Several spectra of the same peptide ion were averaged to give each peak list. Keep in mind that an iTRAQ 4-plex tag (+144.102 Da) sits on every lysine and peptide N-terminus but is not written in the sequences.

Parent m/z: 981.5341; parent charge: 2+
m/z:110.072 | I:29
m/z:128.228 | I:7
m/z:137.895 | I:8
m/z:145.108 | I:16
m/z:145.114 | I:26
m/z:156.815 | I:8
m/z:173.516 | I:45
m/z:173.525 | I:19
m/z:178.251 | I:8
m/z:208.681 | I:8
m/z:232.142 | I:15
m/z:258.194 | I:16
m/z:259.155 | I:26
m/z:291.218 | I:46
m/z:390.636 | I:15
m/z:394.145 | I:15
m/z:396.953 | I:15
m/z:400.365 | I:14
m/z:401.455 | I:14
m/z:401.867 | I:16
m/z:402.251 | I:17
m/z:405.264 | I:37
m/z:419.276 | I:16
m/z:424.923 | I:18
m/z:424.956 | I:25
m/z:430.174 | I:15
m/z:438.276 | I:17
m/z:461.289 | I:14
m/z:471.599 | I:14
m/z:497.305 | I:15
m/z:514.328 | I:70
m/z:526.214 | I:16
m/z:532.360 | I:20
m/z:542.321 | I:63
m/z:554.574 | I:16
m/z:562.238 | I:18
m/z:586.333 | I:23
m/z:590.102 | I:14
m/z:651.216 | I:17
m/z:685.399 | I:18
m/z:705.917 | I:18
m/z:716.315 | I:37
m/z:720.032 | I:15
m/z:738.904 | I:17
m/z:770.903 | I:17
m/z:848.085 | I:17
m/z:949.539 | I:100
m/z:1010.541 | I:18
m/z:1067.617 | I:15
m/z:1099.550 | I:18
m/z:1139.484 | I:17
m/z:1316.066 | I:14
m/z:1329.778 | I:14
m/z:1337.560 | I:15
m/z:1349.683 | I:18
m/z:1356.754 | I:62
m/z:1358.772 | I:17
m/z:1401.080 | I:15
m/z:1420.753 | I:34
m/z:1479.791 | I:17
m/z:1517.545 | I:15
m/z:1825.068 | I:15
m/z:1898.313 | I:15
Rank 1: LFHPEEISSM[+15.9949]VLQK (confidence 0.99)
Cleavages seen: 7 of 13; Order taken from the database: P4-I7, S8-V11
Assignments: precursor-CH4SO^2+ = 949.539 | a_3 = 514.328 | b_3 = 542.321 | y_11-CH4SO = 1356.754 | y_1 = 291.218 | b_2 = 405.264 | y_11 = 1420.753 | imm H = 110.072 | y_3 = 532.360 | b_7 = 1010.541 | b_12-CH4SO = 1479.791 | y_2-NH3 = 402.251 | y_12-NH3^2+ = 770.903 | cleaved tag = 145.108 | y_2 = 419.276 | b_1 = 258.194

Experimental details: The biological material was derived from Plasmodium falciparum. The method of fragmentation was HCD.